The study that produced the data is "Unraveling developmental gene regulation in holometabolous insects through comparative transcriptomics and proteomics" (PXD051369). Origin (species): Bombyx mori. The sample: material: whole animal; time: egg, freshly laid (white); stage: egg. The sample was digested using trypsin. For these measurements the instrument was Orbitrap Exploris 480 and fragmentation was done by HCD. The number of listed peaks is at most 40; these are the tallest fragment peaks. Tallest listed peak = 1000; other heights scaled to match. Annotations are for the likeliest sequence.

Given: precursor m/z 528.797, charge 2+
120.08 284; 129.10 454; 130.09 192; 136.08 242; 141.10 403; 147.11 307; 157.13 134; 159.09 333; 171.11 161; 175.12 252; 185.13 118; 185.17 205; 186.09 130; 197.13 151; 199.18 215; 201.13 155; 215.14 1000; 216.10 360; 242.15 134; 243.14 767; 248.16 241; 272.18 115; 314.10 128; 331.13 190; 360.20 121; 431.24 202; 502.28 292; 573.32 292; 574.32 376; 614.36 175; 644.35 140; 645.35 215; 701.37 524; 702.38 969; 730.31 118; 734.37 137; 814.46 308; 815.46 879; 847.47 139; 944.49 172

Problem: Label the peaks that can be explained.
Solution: 215.14 a2; 243.14 b2; 701.37 y9; 814.46 y10; 502.28 y6; 573.32 y7; 175.12 y1; 431.24 y5; 644.35 y8; 242.15 internal-LGA; 360.20 y4

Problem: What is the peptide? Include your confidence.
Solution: LELGAAAAGGAR
Probability: 99%

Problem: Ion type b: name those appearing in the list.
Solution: b2.